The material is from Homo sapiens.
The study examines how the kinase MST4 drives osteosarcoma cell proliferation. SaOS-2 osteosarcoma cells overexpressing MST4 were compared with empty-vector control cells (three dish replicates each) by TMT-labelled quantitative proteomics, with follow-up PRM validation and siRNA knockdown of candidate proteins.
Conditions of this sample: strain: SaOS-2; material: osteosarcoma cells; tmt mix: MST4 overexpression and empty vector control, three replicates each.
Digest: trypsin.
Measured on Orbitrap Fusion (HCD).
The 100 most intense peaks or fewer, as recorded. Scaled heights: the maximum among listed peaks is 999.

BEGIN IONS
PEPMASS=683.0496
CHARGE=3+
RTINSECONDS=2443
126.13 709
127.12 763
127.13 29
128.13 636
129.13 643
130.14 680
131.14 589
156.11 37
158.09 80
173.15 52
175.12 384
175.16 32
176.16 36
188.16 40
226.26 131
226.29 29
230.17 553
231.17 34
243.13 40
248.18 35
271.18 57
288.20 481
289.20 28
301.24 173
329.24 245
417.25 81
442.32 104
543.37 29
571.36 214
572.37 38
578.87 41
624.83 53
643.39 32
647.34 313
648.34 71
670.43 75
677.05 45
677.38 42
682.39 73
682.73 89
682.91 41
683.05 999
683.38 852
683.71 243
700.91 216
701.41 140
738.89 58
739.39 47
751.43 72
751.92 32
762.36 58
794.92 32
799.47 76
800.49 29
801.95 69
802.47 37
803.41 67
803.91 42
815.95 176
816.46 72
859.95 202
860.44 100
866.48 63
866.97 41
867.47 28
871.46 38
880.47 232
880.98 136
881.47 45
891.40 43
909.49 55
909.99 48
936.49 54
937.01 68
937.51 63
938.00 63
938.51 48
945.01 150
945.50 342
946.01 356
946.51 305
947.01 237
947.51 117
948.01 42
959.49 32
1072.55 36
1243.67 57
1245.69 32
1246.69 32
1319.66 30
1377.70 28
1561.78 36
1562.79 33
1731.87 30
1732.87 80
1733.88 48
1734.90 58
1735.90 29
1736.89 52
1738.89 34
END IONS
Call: (tmt)-VLEVEK(tmt)EDTEELR
Estimated confidence: 99%
Modified residues: a TMT 6/10/11-plex tag on the N-terminus and a TMT 6/10/11-plex tag on K6 | Chemical formula: C83[13C]8H153N19[15N]2O31 | Calculated monoisotopic mass: 2046.1250 Da | Bonds covered: 12 of 12 | Residues whose order the peaks leave open: none
Annotation:
p 3+: 683.05
p 3+ 13C: 683.38
reporter: 127.12
reporter: 126.13
reporter: 130.14
reporter: 129.13
reporter: 128.13
reporter: 131.14
whole tag: 230.17
y2: 288.20
y1: 175.12
y5: 647.34
b1: 329.24
p 3+ 13C2: 683.71
b11 2+: 880.47
b8 2+: 700.91
b3: 571.36
y12 2+: 859.95
b10 2+: 815.95
a1: 301.24
b8 2+ 13C: 701.41
b11 2+ 13C: 880.98
b2: 442.32
y3: 417.25
y1-NH3: 158.09
b5: 799.47
b4: 670.43
b9 2+: 751.43
y5 13C: 648.34
b12 2+: 937.01
y11 2+: 803.41
b12 2+ 13C: 937.51
b12 2+ 13C2: 938.00
y6: 762.36
y10 2+: 738.89
y2-NH3: 271.18
y8 2+: 624.83
b12 2+ 13C3: 938.51
y10 2+ 13C: 739.39
b11 2+ 13C2: 881.47
p-H2O 3+: 677.05
y7: 891.40
p-H2O 3+ 13C: 677.38
b6 2+: 578.87
int LE: 243.13
b11-H2O 2+: 871.46
b3 13C: 572.37
whole tag 13C: 231.17
b7 2+: 643.39
reporter: 127.13
a3: 543.37
y9: 1377.70
y2 13C: 289.20